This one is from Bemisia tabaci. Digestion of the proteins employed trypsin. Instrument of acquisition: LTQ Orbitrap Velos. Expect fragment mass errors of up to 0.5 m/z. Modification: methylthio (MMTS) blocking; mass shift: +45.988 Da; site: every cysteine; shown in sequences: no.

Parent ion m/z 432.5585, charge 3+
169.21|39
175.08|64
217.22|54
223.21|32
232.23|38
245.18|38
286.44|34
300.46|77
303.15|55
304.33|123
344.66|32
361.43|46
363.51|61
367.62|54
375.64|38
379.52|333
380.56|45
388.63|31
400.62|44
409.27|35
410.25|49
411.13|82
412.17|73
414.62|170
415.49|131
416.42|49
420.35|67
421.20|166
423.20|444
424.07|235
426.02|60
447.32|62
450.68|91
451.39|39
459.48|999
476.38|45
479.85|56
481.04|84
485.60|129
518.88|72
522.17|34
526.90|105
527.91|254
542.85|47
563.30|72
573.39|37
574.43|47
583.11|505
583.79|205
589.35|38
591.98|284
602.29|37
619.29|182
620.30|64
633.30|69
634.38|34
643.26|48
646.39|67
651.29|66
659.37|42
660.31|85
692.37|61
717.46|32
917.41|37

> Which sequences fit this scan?
IQHPQESISEK
Certainty: confident

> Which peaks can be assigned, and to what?
| m/z | ion |
|---|---|
| 459.48 | y8++ |
| 591.98 | y10++ |
| 527.91 | y9++ |
| 450.68 | y8-NH3++ or y8-H2O++ |
| 411.13 | y7++ or b7++ |
| 563.30 | y5 |
| 692.37 | y6 |
| 917.41 | y8 |

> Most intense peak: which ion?
m/z 459.48, ion y8++, the last 8 residues (PQESISEK), charge 2+.

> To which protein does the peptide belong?
hydroxyacylglutathione hydrolase (BEMITA_LOCUS2616, A0A9P0A334), residues 285 to 295.